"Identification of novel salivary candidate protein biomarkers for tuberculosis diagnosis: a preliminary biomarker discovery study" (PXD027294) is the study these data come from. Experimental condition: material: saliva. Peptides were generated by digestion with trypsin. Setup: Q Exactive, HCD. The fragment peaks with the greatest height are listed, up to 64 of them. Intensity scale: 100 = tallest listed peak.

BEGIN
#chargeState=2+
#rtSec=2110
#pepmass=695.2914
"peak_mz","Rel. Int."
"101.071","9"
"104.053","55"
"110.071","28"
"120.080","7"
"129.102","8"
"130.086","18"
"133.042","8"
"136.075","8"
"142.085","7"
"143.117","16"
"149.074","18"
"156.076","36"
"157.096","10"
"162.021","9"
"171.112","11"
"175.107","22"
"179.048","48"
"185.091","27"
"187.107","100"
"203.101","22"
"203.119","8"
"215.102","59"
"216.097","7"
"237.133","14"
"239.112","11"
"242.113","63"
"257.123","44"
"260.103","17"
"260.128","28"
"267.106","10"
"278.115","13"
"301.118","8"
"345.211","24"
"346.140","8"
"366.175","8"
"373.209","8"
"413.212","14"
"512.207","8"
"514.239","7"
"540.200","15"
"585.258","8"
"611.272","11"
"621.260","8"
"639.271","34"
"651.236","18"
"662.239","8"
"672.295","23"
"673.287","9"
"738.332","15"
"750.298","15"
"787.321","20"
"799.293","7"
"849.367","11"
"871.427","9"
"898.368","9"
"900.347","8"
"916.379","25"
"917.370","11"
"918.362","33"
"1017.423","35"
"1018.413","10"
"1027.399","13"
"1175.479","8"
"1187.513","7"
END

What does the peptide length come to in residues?
It contains 12 residues.

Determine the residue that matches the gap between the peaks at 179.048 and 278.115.
Observed difference: 99.067. Matching residue: valine (V). Residue mass: 99.068.

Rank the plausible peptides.
  DVMQGTDEHVVC(+57.02) | 99%

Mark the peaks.
y1 179.05; y2 278.12; y4 514.24; y8 916.38; y10 1175.48; b2 215.10; b3 346.14; y8-H2O 898.37; y9-NH3 1027.40; a2 187.11; internal EHV 366.18; Q immonium 101.07; M immonium 104.05; H immonium 110.07; C(cam) immonium 133.04

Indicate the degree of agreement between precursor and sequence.
Theoretical m/z = 695.2923, thus error = -1.3 ppm.

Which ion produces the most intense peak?
m/z 187.107 is assigned as a2, that is, the first 2 residues (DV), charge 1+, minus CO.

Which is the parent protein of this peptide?
Immunoglobulin heavy constant mu (IGHM, P01871), residues 77 to 88.